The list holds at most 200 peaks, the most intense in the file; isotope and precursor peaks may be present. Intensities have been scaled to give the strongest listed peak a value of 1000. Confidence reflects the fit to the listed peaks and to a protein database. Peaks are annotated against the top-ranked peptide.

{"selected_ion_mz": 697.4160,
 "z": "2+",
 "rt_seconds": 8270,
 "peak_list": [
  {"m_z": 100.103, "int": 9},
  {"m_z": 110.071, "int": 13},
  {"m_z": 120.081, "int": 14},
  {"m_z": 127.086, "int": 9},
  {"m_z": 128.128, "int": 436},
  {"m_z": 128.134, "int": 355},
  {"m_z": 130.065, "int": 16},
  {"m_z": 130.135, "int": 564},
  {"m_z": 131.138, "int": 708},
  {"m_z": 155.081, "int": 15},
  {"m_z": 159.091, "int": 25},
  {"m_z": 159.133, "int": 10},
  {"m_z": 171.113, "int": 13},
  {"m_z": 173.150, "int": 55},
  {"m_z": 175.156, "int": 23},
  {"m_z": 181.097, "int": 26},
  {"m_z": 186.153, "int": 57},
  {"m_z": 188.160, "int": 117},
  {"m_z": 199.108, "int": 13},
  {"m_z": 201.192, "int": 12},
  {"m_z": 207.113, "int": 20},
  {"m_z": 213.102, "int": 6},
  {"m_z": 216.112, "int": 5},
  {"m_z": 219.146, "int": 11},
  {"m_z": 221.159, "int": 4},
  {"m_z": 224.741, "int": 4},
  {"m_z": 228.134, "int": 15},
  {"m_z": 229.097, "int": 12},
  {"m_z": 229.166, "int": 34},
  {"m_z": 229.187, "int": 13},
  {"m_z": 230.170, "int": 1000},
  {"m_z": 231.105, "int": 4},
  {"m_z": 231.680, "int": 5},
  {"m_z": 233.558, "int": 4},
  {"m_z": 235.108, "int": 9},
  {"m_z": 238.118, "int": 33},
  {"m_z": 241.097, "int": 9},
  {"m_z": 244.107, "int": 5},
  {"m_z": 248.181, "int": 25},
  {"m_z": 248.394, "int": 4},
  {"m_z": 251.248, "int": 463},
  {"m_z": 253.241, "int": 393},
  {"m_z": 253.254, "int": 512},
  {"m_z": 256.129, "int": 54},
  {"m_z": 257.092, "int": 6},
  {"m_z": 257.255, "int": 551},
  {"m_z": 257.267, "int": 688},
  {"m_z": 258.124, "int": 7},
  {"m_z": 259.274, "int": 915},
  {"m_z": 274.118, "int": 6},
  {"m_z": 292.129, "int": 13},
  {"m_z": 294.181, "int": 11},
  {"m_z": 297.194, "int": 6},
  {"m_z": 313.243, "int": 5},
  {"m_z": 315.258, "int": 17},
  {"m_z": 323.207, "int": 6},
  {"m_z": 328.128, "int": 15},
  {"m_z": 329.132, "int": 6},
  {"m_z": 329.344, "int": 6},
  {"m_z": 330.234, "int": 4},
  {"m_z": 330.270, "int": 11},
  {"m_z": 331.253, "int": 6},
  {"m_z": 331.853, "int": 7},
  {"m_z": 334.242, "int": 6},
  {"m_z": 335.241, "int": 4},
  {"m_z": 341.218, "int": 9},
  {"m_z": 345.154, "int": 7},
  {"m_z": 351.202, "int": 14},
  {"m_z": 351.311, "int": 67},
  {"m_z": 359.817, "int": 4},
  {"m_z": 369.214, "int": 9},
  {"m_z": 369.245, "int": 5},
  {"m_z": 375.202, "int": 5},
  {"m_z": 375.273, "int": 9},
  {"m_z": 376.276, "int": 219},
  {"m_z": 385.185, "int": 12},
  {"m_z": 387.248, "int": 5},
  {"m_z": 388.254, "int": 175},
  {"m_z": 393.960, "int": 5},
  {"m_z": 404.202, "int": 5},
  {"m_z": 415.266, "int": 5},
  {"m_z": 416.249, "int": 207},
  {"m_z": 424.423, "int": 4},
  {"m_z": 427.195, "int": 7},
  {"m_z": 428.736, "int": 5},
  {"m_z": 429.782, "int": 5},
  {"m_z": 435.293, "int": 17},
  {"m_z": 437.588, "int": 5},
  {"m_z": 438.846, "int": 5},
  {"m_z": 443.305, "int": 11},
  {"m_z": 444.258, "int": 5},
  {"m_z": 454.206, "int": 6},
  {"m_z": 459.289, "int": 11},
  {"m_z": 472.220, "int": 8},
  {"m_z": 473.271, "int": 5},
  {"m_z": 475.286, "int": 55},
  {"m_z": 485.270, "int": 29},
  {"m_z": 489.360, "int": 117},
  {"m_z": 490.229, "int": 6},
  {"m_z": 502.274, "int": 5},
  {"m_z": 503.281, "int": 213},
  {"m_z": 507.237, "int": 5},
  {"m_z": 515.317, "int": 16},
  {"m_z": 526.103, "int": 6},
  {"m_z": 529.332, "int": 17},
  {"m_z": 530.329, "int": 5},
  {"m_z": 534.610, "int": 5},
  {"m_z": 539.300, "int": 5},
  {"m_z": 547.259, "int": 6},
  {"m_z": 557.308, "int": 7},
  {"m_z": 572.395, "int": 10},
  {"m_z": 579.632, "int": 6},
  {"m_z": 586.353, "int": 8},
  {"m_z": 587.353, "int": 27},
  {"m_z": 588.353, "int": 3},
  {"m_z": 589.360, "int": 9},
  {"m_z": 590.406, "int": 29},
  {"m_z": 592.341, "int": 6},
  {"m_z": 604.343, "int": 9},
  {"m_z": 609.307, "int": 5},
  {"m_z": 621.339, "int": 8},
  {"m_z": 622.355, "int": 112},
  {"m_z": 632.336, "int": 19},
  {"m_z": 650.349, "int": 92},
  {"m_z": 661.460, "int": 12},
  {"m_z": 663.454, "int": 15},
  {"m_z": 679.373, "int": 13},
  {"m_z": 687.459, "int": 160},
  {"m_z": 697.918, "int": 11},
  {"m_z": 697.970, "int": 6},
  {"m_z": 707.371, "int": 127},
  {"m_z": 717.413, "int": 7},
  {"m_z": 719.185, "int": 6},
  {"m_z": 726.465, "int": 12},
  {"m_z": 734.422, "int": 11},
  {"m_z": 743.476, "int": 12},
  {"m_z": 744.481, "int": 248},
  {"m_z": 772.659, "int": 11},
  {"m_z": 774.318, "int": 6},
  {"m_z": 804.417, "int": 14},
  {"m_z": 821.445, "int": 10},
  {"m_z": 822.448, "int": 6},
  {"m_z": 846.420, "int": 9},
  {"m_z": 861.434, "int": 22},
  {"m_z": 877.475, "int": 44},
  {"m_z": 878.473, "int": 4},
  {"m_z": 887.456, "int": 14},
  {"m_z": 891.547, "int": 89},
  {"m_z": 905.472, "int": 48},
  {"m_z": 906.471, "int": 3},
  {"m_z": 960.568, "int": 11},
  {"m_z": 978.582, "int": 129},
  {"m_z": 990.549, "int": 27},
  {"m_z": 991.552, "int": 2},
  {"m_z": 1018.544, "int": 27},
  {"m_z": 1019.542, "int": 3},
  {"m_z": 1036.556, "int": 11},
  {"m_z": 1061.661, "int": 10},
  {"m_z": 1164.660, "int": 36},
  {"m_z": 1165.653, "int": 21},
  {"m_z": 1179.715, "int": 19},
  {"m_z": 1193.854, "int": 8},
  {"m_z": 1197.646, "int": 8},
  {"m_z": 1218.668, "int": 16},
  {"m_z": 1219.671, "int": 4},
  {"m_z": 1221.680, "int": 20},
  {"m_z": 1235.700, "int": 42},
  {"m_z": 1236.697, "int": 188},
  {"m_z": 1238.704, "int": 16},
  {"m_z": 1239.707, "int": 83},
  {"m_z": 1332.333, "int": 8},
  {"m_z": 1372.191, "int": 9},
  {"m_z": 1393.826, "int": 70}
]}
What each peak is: intact tag = 230.17; reporter = 131.14; reporter = 130.14; reporter = 128.13; reporter = 128.13; y5 = 744.48; y1 = 376.28; b2 = 503.28; b1 = 416.25; a1 = 388.25; y4 = 687.46; y7 = 978.58; b4 = 707.37; y2 = 489.36; a3 = 622.36; b3 = 650.35; y6 = 891.55; precursor = 1393.83; a2 = 475.29; int. GPT = 256.13; b6 = 905.47; a6 = 877.48; int. GPT-H2O = 238.12; b2-H2O = 485.27; y3 = 590.41; W immonium = 159.09; b3-H2O = 632.34; F immonium = 120.08; b5 = 804.42; b6-H2O = 887.46; a4 = 679.37; int. SFG = 292.13; y5-H2O = 726.47; y7-H2O = 960.57; y3-H2O = 572.40; int. GPTL = 369.21; int. SFG-H2O = 274.12; a6 isotope = 878.47; b6 isotope = 906.47
Best match: [TMT6plex]-WSFGPTLK[TMT6plex] 0.99
Bonds covered: 7 of 7; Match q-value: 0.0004; Organism: Mytilus galloprovincialis

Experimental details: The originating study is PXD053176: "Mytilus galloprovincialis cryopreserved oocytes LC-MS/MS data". The sample was sourced from Mytilus galloprovincialis. Conditions of this sample: material: oocytes; multiplexed conditions: seawater control, DMSO 1.5 M, ethylene glycol 1.5 M, each cryoprotectant with flash freezing or monitored slow freezing; fraction: 8. Proteolysis was carried out with trypsin. MS used: LTQ Orbitrap Elite.